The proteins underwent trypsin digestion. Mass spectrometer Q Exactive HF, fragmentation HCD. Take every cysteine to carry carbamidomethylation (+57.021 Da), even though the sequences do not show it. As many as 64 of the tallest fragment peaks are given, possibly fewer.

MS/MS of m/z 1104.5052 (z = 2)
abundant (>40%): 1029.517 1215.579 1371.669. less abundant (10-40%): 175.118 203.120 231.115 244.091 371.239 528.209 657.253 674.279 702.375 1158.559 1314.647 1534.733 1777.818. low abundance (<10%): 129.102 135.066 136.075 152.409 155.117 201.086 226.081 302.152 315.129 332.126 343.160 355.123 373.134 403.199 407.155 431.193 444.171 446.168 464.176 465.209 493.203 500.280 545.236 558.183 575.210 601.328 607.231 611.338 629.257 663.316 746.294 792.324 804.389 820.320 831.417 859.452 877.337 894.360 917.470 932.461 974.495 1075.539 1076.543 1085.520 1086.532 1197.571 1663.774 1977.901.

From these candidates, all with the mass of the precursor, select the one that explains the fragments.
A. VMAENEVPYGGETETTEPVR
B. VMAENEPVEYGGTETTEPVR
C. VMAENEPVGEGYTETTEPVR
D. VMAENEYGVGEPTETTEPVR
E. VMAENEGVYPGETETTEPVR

VMAENEYGVGEPTETTEPVR, choice D. The matched b and y ions number 16 for A, 16 for B, 16 for C, 22 for D and 17 for E.

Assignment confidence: very high, 99%
Peak labels:
y11: 1215.58
y9: 1029.52
y13: 1371.67
y14: 1534.73
y3: 371.24
y12: 1314.65
b2: 231.12
y10: 1158.56
a2: 203.12
b6: 674.28
int EN: 244.09
y6: 702.38
b6-NH3: 657.25
y1: 175.12
b5-NH3: 528.21
y16: 1777.82
b3: 302.15
y15: 1663.77
int AENE: 444.17
int AEN: 315.13
int NEY: 407.16
int AE: 201.09
b8: 894.36
b4: 431.19
b8-NH3: 877.34
int MAE: 332.13
b5: 545.24
y5: 601.33
y11-H2O: 1197.57
y4: 500.28
y7: 831.42
int ENE: 373.13
int MAEN: 446.17
int EN-H2O: 226.08
int GVGE: 343.16
imm Y: 136.08
int NEYG: 464.18
int ENE-H2O: 355.12
a4: 403.20
y18: 1977.90
b7-NH3: 820.32
y8: 932.46